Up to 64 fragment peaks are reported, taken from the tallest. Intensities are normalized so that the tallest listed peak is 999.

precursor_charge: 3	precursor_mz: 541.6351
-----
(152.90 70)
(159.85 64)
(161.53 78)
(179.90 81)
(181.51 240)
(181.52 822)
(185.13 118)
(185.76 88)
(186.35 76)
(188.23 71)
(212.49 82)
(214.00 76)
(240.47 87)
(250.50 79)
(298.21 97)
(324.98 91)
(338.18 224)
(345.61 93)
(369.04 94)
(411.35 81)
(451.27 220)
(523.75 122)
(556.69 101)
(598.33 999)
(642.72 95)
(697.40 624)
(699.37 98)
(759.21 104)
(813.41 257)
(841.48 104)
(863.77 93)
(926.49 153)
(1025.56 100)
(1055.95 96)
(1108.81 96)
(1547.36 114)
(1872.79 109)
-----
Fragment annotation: 338.18 = y2 +YR, 451.27 = y3 +I, 598.33 = y4 +F, 697.40 = y5 +V, 185.13 = b2 +LA, 298.21 = b3 +I, 699.37 = b7, 813.41 = b8 +N, 926.49 = b9 +I, 1025.56 = b10 +V
Suggested sequence: LAIAQSDNIVFIYR (0.99)
PTMs: none | Molecular formula: C75H119N19O21 | Precursor error: +0.4 ppm | Share of listed intensity explained: 47% | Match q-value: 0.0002 | Species: Chlamydomonas reinhardtii

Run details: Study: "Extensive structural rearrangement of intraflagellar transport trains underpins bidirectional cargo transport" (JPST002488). Taxonomy: Chlamydomonas reinhardtii. Sample details: strain: CC-4422 (dhc1b-3, mt+); genotype: dhc1b-3 temperature-sensitive dynein-2 heavy chain mutant; material: cilia; treatment: 34 °C for 10 hours, in situ DSSO cross-linking; medium: Tris-acetate-phosphate (TAP); extract: DSSO cross-linked peptides, size exclusion chromatography fraction; fraction: SEC C4. Digested with trypsin. Recorded on Orbitrap Eclipse.